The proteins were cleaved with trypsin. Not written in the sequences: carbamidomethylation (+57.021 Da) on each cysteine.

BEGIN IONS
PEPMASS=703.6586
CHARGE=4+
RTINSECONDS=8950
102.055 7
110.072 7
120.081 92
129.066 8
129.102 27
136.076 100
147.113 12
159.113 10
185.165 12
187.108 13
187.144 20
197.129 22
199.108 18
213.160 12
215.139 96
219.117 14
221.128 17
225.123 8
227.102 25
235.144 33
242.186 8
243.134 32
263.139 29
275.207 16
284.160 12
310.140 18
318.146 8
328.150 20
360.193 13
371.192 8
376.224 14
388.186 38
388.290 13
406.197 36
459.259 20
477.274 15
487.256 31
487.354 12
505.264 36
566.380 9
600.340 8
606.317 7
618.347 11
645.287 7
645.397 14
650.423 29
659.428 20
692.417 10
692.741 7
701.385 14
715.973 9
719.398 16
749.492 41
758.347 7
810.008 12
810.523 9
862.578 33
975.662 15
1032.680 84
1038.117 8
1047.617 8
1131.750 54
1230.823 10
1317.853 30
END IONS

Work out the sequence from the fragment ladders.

The precursor, m/z 703.6586 with charge state 4+, has neutral mass 2810.605 Da.

y-ion series, C-terminus onward, starting at 19.018 (water plus a proton):
y1 147.113: +128.095 = K
y2 275.207: +128.094 = K
y3 388.290: +113.083 = L/I
y4 487.354: +99.064 = V
y5 650.423: +163.069 = Y
y6 749.492: +99.069 = V
y7 862.578: +113.086 = L/I
y8 975.662: +113.084 = L/I
y9 1032.680: +57.018 = G
y10 1131.750: +99.070 = V
y11 1230.823: +99.073 = V
y12 1317.853: +87.030 = S
Delta mass, final y ion to intact peptide (MH+): 1493.76 = unidentified residues

The b series goes from the N-terminus, and its starting value is a proton (1.007):
b2 243.134: +242.127 = a gap, perhaps E + L/I, or K + N
b3 406.197: +163.063 = Y
b4 505.264: +99.067 = V
b5 618.347: +113.083 = L/I
b6 719.398: +101.051 = T

Between the cleavages of b 719.398 and y 1317.853, by the precursor mass: 775.37 = unidentified residues

Combined: [242.127 Da]YVLT[775.37 Da]SVVGLLVYVLKK. These steps give only the mass of each gap. I and L are not distinguished.

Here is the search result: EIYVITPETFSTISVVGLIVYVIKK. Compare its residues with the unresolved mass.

242.127 Da is EI, whose residues add up to 242.127.
775.37 Da is PETFSTI, whose residues add up to 775.375.
The whole peptide comes to 2810.609 Da, against 2810.605 measured.

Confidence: firm
Annotation: 136.08 Y immonium, 215.14 a2, 120.08 F immonium, 1032.68 y9, 1131.75 y10, 749.49 y6, 388.19 b3-H2O, 406.20 b3, 505.26 b4, 235.14 int YV-CO, 862.58 y7, 243.13 b2, 487.26 b4-H2O, 1317.85 y12, 650.42 y5, 263.14 int YV, 129.10 y1-H2O, 227.10 int PE, 328.15 int TPE, 659.43 y12 2+, 199.11 int TP, 310.14 int TPE-H2O, 275.21 y2, 719.40 b6, 975.66 y8, 477.27 a4, 376.22 int IYV, 701.39 b6-H2O, 187.11 int SV, 388.29 y3, 487.35 y4, 213.16 int VI, 147.11 y1, 185.17 int VI-CO, 810.01 y15 2+, 618.35 b5, 1230.82 y11, 159.11 int SV-CO, 566.38 y10 2+, 715.97 y13 2+, 1038.12 y19-H2O 2+, 600.34 b5-H2O, 242.19 int IK, 225.12 b2-H2O, 102.06 a1